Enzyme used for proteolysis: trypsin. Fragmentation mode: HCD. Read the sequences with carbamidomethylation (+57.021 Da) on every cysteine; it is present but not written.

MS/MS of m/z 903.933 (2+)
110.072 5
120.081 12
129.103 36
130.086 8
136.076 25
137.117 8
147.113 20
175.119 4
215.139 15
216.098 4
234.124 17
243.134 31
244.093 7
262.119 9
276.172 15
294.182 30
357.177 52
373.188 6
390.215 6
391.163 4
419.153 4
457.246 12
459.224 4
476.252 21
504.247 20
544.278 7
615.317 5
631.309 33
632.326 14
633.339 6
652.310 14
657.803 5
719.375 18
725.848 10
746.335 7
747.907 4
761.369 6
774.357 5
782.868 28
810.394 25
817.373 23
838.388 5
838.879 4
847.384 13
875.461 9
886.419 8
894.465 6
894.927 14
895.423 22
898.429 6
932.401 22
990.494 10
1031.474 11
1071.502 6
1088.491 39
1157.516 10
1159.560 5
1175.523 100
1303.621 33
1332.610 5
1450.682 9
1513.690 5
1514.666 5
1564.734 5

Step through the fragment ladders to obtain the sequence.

Precursor m/z 903.933, charge 2+, neutral mass 1805.851 Da.

y series (read from the C-terminus; start 19.018, water plus a proton):
y1 147.113: +128.095 = K
y2 294.182: +147.069 = F
y3 457.246: +163.064 = Y
y4 544.278: +87.032 = S
y5 631.309: +87.031 = S
y6 746.335: +115.026 = D
y7 817.373: +71.038 = A
y8 932.401: +115.028 = D
y9 1031.474: +99.073 = V
y10 1088.491: +57.017 = G
y11 1175.523: +87.032 = S
y12 1303.621: +128.098 = K
y13 1450.682: +147.061 = F
y14 1564.734: +114.052 = N
Delta (MH+ - last y): 242.12 = tentatively E + L/I, or K + N, order unknown

From the N-terminus, the b series, with one proton (1.007) as its origin:
b2 243.134: +242.127 = tentatively E + L/I, or K + N, order unknown
b3 357.177: +114.043 = N
b4 504.247: +147.070 = F
b6 719.375: +215.128 = tentatively K + S, order unknown
b? 875.461: +156.086 = tentatively R, or G + V, order unknown
b? 990.494: +115.033 = D
b? 1513.690: +523.196 = an open gap
Delta mass, final b ion to full peptide (MH+ minus water): 275.16 = tentatively F + K, order unknown

That gives (242.127 Da)NFKSGVDADSSYFK; these steps do not settle the rest.

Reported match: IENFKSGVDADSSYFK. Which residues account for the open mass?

- IE: calculated 242.127, observed 242.127
Calculated mass 1805.847 Da; observed 1805.851 Da.

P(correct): 0.99
What each peak is: y11 at 1175.523, b3 at 357.177, y10 at 1088.491, y1-H2O at 129.103, y12 at 1303.621, y5 at 631.309, b2 at 243.134, y2 at 294.182, y14^2 at 782.868, Y immonium at 136.076, y7 at 817.373, y8 at 932.401, parent-NH3^2 at 895.423, a4 at 476.252, y1 at 147.113, b4 at 504.247, b6 at 719.375, internal NF-CO at 234.124, y2-H2O at 276.172, a2 at 215.139, parent-H2O^2 at 894.927, y12^2 at 652.310, y15^2 at 847.384, y3 at 457.246, F immonium at 120.081, y9 at 1031.474, y13^2 at 725.848, b9 at 990.494, y11-H2O at 1157.516, internal NF at 262.119, y13 at 1450.682, b8 at 875.461, y1-NH3 at 130.086, y6 at 746.335, y4 at 544.278, internal EN at 244.093, internal NFK at 390.215, b5-NH3 at 615.317, b14 at 1513.690, y14-NH3^2 at 774.357, y15-H2O^2 at 838.388, b13-H2O at 1332.610, y14 at 1564.734, internal ENF at 391.163, internal EN-CO at 216.098, y15-NH3^2 at 838.879